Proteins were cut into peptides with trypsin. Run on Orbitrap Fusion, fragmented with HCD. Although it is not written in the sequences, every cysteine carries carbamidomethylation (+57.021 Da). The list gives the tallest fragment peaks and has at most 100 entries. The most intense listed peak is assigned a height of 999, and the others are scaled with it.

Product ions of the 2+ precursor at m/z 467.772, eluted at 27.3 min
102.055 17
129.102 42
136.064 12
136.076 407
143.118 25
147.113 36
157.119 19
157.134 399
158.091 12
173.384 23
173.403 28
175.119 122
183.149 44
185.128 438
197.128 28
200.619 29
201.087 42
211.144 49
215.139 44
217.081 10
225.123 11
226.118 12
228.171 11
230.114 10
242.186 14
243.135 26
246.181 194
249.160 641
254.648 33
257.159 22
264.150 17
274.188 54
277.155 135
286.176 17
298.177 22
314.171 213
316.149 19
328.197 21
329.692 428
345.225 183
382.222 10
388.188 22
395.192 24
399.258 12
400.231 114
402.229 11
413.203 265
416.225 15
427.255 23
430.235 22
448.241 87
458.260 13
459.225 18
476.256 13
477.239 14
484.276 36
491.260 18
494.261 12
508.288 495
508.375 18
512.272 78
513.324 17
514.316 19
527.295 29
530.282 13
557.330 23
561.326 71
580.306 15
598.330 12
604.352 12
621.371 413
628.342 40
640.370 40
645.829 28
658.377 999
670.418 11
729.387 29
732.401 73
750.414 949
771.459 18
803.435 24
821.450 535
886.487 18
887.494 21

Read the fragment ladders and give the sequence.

The uncharged mass of the precursor at m/z 467.772 (2+) is 933.529 Da.

Start at 19.018 (water plus a proton) and follow the y series from the C-terminus:
y1 175.119: +156.101 = R
y2 274.188: +99.069 = V
y3 345.225: +71.037 = A
y4 508.288: +163.063 = Y
y5 621.371: +113.083 = L/I
y6 750.414: +129.043 = E
y7 821.450: +71.036 = A
MH+ minus the last y ion: 113.09 = L/I

Reading from the N-terminal end, the b series starts at a proton (1.007):
b2 185.128: +184.121 = a mass that would fit A + L/I
b3 314.171: +129.043 = E
b4 427.255: +113.084 = L/I

The assignment is LAELYAVR, and calculation gives its mass as 933.528 Da. The ladders do not distinguish L from I.

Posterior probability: 0.99
Explained peaks:
y1: 175.12
y2: 274.19
y3: 345.23
y4: 508.29
y4++: 254.65
y5: 621.37
y6: 750.41
y7: 821.45
b2: 185.13
b3: 314.17
b4: 427.26
y1-NH3: 158.09
y2-NH3: 257.16
y3-NH3: 328.20
y4-NH3: 491.26
y5-NH3: 604.35
y6-H2O: 732.40
y7-H2O: 803.44
y7-H2O++: 402.23
a2: 157.13
a3: 286.18
a4: 399.26
internal AE: 201.09
internal EL-CO: 215.14
internal EL-H2O: 225.12
internal EL: 243.14
internal LY-CO: 249.16
internal LY: 277.16
imm. E: 102.06
imm. Y: 136.08